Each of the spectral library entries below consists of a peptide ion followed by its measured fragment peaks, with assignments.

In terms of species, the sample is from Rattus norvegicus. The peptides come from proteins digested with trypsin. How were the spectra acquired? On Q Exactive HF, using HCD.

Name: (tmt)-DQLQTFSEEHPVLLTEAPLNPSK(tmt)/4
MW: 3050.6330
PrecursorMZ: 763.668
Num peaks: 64
102.055 95 imm E
110.071 59 imm H
120.081 30 imm F
183.150 147 int(PL-CO)
197.129 36 int(PV)
211.144 110 int(PL)
230.171 93 intact tag
280.684 198 y3 2+
299.675 49
310.215 38 int(PVL)
320.681 83
325.187 235 int(PLN)
337.707 38 y4 2+
345.197 103 b1
376.276 154 y1
442.777 56 y6 2+
463.309 202 y2
480.268 31
508.261 124
542.355 32 y3-H2O
559.360 37
560.361 859 y3
586.344 37 b3
593.347 53 y9 2+
621.344 191
664.390 47
674.405 251 y4
685.376 59
692.383 999
708.856 30
714.406 42 b4
722.851 89 b10 2+
724.428 31
734.357 110
735.436 132
736.419 51
771.383 39 b11 2+
787.485 61 y5
798.462 63
806.914 53
815.448 35 b5
820.910 154 b12 2+
835.407 34
836.417 41
863.461 47
877.453 227 b13 2+
884.555 64 y6
933.994 192 b14 2+
949.496 41
962.522 32 b6
975.515 153 b15-H2O 2+
984.517 39 b15 2+
985.022 54 b15 2+ M+1
997.467 73
998.472 106
1040.037 76 b16-H2O 2+
1041.022 56
1049.042 153 b16 2+
1075.559 33 b17-H2O 2+
1084.560 198 b17 2+
1096.548 51
1097.547 90
1307.643 57 b9
1444.695 81 b10
Estimated confidence: high, 99%